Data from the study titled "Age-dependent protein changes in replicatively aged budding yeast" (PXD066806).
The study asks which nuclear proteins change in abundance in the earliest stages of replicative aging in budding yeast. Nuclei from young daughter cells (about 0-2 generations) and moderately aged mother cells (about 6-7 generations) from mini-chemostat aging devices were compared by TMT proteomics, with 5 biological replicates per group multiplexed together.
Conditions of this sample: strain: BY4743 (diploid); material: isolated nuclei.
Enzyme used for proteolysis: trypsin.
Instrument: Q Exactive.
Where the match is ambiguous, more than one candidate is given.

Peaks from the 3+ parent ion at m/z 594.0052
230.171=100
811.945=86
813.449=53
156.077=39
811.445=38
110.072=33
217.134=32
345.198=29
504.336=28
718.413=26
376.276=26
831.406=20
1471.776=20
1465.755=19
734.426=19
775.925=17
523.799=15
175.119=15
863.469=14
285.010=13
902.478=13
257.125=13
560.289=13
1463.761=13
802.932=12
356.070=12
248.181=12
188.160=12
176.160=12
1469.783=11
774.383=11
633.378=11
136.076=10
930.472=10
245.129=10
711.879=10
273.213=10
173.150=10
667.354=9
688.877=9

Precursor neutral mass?
By the relation M = (m/z − 1.00728) × 3, M is 1778.994 Da.

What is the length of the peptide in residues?
The peptide is 10 residues long.

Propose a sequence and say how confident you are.
[TMT6plex]-DSQK[TMT6plex]ETEGAK[TMT6plex]
How sure: 0.99

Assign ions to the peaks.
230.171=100 [tag ion]
811.945=86 [?]
813.449=53 [?]
156.077=39 [?]
811.445=38 [?]
110.072=33 [?]
217.134=32 [?]
345.198=29 [b1]
504.336=28 [y3]
718.413=26 [y9(2+)]
376.276=26 [y1]
831.406=20 [?]
1471.776=20 [?]
1465.755=19 [?]
734.426=19 [y5]
775.925=17 [?]
523.799=15 [b5(2+)]
175.119=15 [?]
863.469=14 [y6]
285.010=13 [?]
902.478=13 [?]
257.125=13 [?]
560.289=13 [b3]
1463.761=13 [?]
802.932=12 [?]
356.070=12 [?]
248.181=12 [?]
188.160=12 [?]
176.160=12 [?]
1469.783=11 [?]
774.383=11 [?]
633.378=11 [y4]
136.076=10 [?]
930.472=10 [?]
245.129=10 [?]
711.879=10 [?]
273.213=10 [?]
173.150=10 [?]
667.354=9 [b8(2+)]
688.877=9 [?]

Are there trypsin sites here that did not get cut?
1: after K4.